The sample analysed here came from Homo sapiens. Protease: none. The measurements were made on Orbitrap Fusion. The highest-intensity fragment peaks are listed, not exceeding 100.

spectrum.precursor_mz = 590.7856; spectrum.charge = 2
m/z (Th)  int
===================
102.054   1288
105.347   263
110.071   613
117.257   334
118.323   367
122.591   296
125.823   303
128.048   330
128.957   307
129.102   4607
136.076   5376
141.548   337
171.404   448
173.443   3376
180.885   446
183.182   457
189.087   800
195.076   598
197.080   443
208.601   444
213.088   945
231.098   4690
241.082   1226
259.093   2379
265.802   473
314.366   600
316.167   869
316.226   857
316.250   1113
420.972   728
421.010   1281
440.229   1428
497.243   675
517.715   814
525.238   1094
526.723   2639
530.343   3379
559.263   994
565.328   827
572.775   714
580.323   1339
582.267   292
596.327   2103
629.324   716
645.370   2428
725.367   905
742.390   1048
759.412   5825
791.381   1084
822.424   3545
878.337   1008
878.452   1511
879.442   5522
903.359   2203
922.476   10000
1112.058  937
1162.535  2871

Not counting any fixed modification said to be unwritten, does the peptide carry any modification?
The answer is no.

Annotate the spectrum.
922.476 y7, 759.412 y6, 136.076 Y immonium, 231.098 a2, 530.343 y4, 645.370 y5, 259.093 b2, 903.359 b7-H2O, 102.054 a1, 241.082 b2-H2O, 525.238 b8²⁺, 742.390 y6-NH3, 582.267 precursor-NH3²⁺

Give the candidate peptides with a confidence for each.
1. EEYNDRNKL (99%)

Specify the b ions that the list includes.
b2 and b8.

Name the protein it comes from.
Ubiquitin thioesterase ZRANB1 (ZRANB1, Q9UGI0), residues 138 to 146.

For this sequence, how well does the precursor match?
The theoretical m/z is 590.7833, which gives an error of +3.9 ppm.

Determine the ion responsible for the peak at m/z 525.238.
m/z 525.238 is identified as b8²⁺, representing the first 8 residues (EEYNDRNK), charge 2+.